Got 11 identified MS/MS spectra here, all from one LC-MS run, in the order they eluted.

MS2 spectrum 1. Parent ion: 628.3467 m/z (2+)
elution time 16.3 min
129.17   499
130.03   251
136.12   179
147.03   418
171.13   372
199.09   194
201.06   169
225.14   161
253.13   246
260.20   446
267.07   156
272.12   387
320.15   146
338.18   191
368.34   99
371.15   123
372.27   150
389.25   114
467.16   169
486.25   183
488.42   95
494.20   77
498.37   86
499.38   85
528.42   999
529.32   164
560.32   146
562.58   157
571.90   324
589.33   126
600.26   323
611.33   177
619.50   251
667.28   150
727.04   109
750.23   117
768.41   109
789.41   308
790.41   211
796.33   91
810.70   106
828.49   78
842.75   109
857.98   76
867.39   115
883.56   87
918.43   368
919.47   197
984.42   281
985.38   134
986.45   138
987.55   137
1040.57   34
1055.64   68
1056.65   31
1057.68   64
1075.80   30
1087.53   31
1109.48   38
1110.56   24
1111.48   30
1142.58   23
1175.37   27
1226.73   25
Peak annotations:
mz,ion
129.17,y1-H2O
147.03,y1
201.06,b2
260.20,y2
320.15,b3-H2O
338.18,b3
371.15,y3-H2O
389.25,y3
467.16,b4
528.42,y9²⁺
571.90,y10²⁺
589.33,y5
619.50,precursor-H2O²⁺
667.28,b6
750.23,b7-H2O
768.41,b7
789.41,y7
867.39,b8
918.43,y8
919.47,y8+i
1055.64,y9
1056.65,y9+i
1109.48,b10
1110.56,b10+i
1142.58,y10
Assignment: LSHETVTVELK
Confidence: very strong, 99%

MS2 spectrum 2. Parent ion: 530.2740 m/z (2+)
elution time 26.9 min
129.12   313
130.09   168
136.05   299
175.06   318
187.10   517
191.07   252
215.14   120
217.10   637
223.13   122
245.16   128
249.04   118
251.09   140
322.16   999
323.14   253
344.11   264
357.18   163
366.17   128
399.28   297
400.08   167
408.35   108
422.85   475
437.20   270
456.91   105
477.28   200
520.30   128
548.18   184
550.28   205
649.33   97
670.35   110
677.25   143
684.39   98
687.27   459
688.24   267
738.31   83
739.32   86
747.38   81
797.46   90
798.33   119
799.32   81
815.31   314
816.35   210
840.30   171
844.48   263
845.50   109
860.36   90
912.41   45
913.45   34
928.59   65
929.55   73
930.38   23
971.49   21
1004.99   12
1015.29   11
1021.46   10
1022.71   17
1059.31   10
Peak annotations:
mz,ion
175.06,y1
217.10,a2
245.16,b2
322.16,y2
344.11,y5²⁺
408.35,y6²⁺
437.20,y3
550.28,y4
687.27,y5
688.24,y5+i
738.31,b6
798.33,y6-NH3
815.31,y6
816.35,y6+i
928.59,y7
Assignment: MLQHIDFR
Confidence: very strong, 99%

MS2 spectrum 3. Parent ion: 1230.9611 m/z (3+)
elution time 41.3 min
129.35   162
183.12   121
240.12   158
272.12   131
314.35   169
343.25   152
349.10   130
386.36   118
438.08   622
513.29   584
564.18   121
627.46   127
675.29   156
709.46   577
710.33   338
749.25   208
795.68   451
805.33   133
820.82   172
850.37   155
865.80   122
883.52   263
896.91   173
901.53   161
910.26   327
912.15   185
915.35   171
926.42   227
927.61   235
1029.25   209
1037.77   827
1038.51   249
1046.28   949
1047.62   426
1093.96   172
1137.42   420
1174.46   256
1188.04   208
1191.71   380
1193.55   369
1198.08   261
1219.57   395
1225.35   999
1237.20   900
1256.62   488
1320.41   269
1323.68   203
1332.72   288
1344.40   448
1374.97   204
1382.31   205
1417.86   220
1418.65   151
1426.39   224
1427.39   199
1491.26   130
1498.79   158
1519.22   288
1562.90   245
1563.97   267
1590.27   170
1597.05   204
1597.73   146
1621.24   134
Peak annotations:
mz,ion
272.12,y2
343.25,y3
438.08,y4-H2O or b5-NH3
513.29,y5
709.46,y13²⁺
795.68,y15²⁺
910.26,y17²⁺
926.42,y9
1137.42,b22²⁺
1174.46,y33³⁺ or y11-NH3
1188.04,y22²⁺
1191.71,y11
1193.55,y34³⁺
1219.57,b12
1225.35,precursor-H2O³⁺
1344.40,y25²⁺
1417.86,y13
1519.22,y28²⁺
1590.27,b30²⁺
Assignment: LGNGLLSGEYSKPALEKDNDTAPEHKGLQDGIAPR
Confidence: strong, 90%

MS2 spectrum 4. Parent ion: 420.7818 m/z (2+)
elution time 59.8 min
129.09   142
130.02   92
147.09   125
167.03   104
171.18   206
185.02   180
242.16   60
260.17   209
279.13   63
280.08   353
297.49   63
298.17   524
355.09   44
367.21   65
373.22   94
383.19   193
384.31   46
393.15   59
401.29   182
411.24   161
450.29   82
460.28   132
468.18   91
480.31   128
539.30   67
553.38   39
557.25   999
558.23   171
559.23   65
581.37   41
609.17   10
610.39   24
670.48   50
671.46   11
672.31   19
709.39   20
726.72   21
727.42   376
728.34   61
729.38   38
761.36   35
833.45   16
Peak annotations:
mz,ion
129.09,y1-H2O
147.09,y1
171.18,b2
242.16,y2-H2O
260.17,y2
279.13,y5²⁺
373.22,y3
450.29,b5-H2O
460.28,y4
468.18,b5
539.30,y5-H2O
553.38,a6
557.25,y5
558.23,y5+i
581.37,b6
670.48,y6
671.46,y6+i
709.39,y7-H2O
727.42,y7
728.34,y7+i
Assignment: IGIPSLLK
Confidence: very strong, 99%

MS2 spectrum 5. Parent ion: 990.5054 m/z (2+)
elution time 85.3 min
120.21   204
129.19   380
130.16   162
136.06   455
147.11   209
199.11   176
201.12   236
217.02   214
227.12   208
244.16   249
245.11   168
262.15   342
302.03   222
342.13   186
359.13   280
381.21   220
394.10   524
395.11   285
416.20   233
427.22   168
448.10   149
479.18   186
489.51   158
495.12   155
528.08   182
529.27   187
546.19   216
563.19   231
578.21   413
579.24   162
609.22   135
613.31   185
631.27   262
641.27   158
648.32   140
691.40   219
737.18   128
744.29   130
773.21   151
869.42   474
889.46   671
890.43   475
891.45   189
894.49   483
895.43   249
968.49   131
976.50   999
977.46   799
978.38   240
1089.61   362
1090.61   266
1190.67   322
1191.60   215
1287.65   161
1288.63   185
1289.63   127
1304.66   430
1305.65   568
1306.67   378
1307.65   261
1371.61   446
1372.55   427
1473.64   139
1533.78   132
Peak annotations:
mz,ion
147.11,y1
244.16,b2-H2O
262.15,b2
302.03,b3-NH3
448.10,b4
546.19,b5-NH3
563.19,b5
578.21,y5
579.24,y5+i
648.32,a6
691.40,y6
773.21,b7-NH3
889.46,y8
890.43,y8+i
976.50,y9
1089.61,y10
1090.61,y10+i
1190.67,y11
1191.60,y11+i
1287.65,y12-NH3
1304.66,y12
Assignment: FNGEDINTISPTLGFNIK
Confidence: very strong, 99%

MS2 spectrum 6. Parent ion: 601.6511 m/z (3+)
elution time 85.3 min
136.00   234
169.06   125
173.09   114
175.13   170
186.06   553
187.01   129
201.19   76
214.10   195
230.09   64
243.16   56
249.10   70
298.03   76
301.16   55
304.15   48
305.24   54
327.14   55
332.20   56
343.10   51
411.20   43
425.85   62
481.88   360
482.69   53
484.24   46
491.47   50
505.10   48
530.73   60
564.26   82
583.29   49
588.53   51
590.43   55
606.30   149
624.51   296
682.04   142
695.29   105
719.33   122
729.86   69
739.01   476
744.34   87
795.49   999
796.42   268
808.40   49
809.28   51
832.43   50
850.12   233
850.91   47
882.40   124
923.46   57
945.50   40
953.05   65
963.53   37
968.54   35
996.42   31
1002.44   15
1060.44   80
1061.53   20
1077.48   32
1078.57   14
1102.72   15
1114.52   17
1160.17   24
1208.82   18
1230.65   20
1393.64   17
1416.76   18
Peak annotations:
mz,ion
175.13,y1
186.06,a2
214.10,b2
304.15,y2
327.14,b3
481.88,y7²⁺
624.51,y10²⁺
682.04,y11²⁺
719.33,y5-NH3
729.86,y12-H2O²⁺
739.01,y12²⁺
795.49,y13²⁺
832.43,y6-NH3
945.50,y7-NH3
1060.44,y8-NH3
1061.53,y8-NH3+i
1077.48,y8
1078.57,y8+i
1230.65,y10-NH3
Assignment: NVINDAVDLLEFRER
Confidence: very strong, 99%

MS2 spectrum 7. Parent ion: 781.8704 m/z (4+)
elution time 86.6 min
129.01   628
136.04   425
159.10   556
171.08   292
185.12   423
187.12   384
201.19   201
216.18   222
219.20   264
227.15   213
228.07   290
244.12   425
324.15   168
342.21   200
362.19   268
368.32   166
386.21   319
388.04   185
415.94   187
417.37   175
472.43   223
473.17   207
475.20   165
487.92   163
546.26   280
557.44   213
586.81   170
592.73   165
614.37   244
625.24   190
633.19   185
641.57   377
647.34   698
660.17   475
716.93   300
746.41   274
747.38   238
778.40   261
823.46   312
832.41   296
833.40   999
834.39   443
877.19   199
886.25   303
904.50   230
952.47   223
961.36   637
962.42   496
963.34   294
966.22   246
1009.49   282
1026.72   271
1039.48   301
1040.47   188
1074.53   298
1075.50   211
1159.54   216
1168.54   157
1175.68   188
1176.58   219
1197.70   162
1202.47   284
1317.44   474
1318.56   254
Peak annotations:
mz,ion
136.04,imm. Y
159.10,imm. W
171.08,b2
228.07,b3
324.15,y5²⁺
386.21,a4
417.37,y7²⁺
473.17,a5
475.20,y3
546.26,y4
647.34,y5
746.41,y6
833.40,y7
834.39,y7+i
961.36,y8
962.42,y8+i
1026.72,y17²⁺
1074.53,y9
1075.50,y9+i
1168.54,y19²⁺
1175.68,y10
Assignment: LGGWSMTGPWDKDNFQETLQSVTAHYR
Confidence: very strong, 99%

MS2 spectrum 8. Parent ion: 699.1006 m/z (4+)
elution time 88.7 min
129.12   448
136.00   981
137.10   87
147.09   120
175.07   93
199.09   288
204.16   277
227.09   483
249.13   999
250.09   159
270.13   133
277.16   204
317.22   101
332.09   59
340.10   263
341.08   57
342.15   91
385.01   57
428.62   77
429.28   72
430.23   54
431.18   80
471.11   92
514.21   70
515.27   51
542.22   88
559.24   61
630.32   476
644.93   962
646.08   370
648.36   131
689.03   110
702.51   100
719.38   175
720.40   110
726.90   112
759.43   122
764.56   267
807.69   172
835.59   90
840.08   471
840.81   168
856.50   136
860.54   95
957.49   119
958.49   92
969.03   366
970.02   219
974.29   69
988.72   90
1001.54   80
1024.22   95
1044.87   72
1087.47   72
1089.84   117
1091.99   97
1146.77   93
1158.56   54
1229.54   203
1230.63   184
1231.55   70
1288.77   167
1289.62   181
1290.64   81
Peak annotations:
mz,ion
129.12,y1-H2O
136.00,imm. Y
147.09,y1
204.16,y2
249.13,a2
277.16,b2
317.22,y3
428.62,y8²⁺
630.32,b11-H2O²⁺ or y6-H2O
644.93,y12²⁺
648.36,y6
702.51,y13²⁺
719.38,y7 or a6
726.90,y20³⁺
764.56,y21³⁺
807.69,y22³⁺
840.08,y23³⁺
856.50,y8
957.49,y9
958.49,y9+i
988.72,y18²⁺
1024.22,y19²⁺
1089.84,y20²⁺
1288.77,y12
Assignment: YLPELMAEKDSLDPSFTHAMSLLGK
Confidence: very strong, 99%

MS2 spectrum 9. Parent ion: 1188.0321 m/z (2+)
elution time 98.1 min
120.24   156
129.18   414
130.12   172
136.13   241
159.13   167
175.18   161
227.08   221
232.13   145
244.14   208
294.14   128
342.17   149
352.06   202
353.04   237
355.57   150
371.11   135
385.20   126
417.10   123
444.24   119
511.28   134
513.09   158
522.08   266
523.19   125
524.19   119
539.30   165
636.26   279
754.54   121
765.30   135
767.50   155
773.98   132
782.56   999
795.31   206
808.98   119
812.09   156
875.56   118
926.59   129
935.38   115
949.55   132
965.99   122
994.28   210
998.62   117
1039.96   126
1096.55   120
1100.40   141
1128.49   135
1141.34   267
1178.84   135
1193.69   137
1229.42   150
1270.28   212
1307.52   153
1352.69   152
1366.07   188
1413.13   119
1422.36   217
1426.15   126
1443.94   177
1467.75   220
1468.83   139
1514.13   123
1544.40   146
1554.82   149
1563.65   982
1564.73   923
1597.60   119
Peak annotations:
mz,ion
175.18,y1
352.06,b3
522.08,y4
523.19,y4+i
636.26,y5
765.30,y6
782.56,y13²⁺
795.31,b7-NH3
812.09,b7
994.28,y8
1141.34,y9
1178.84,precursor-H2O²⁺
1270.28,y10
1563.65,y13
1564.73,y13+i
Assignment: GFFMNNTPPVEFTQENPFCR
Confidence: strong, 90%

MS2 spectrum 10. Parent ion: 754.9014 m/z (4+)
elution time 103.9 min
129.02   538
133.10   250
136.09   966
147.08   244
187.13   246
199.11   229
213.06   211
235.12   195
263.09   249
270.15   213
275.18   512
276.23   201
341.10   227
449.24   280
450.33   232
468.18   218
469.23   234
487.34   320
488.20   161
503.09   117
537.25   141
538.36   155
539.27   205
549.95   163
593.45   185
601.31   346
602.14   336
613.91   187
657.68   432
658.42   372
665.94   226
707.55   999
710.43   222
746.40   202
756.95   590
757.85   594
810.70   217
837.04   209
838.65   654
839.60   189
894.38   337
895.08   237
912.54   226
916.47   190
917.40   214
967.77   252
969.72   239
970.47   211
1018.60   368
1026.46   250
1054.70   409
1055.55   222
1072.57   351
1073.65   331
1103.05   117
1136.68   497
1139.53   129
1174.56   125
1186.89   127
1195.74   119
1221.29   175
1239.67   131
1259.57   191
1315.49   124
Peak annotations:
mz,ion
129.02,y1-H2O
136.09,imm. Y
147.08,y1
275.18,y2
469.23,y4-H2O
487.34,y4
601.31,y11²⁺
707.55,y13²⁺
746.40,b7
756.95,y14²⁺
757.85,y20³⁺
838.65,y15²⁺
969.72,y17²⁺
970.47,y9-H2O
1026.46,y18²⁺
1054.70,y19²⁺
1221.29,y22²⁺
Assignment: YDPSIGIYGLDFYVVLGRPGFSIPDKK
Confidence: very strong, 99%

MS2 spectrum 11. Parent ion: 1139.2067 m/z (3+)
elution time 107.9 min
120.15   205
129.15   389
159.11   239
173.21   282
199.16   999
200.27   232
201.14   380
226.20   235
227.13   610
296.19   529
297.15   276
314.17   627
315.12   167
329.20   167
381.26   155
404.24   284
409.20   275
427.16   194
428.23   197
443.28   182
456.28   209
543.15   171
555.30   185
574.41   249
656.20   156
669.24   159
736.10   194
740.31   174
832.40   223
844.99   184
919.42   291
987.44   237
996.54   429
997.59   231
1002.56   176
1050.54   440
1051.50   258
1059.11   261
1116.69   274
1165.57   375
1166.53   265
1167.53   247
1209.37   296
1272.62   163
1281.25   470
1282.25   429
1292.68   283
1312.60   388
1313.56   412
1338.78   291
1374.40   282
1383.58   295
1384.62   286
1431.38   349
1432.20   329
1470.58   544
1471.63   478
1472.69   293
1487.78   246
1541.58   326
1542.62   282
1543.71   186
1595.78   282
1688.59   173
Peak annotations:
mz,ion
120.15,imm. F
129.15,y1-H2O
159.11,imm. W
199.16,a2
227.13,b2
296.19,b3-H2O
314.17,b3
404.24,y3
409.20,b4-H2O
427.16,b4
428.23,b8²⁺
555.30,b5
574.41,y5
736.10,y13²⁺
740.31,b7
832.40,y7
844.99,y15²⁺
919.42,y8
1002.56,y18²⁺
1050.54,y9
1051.50,y9+i
1059.11,y19²⁺
1165.57,y10
1166.53,y10+i
1209.37,y21²⁺
1281.25,y23²⁺
1292.68,b24²⁺
1312.60,y11
1338.78,y24²⁺
1374.40,y25²⁺
1383.58,y12
1384.62,y12+i
1431.38,y26²⁺
1470.58,y13
1471.63,y13+i
1541.58,y14
1542.62,y14+i
Assignment: LISLQNADGSWNLDAEFASAFDMSEEGLKEK
Confidence: very strong, 99%

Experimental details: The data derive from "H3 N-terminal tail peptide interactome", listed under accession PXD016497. Sample: Xenopus laevis. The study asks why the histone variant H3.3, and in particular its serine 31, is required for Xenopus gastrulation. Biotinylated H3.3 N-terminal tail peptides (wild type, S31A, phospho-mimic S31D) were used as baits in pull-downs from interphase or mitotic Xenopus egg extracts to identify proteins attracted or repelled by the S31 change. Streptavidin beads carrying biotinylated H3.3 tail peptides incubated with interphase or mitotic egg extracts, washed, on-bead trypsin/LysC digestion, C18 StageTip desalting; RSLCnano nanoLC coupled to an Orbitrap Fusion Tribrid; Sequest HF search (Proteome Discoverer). Experimental condition: material: egg extract; extract: biotinylated H3.3 N-terminal tail peptide pull-down, streptavidin beads. Protein digestion was performed with trypsin. Precursors were fragmented using HCD. Low-resolution MS/MS; allow 0.5 m/z on fragment masses.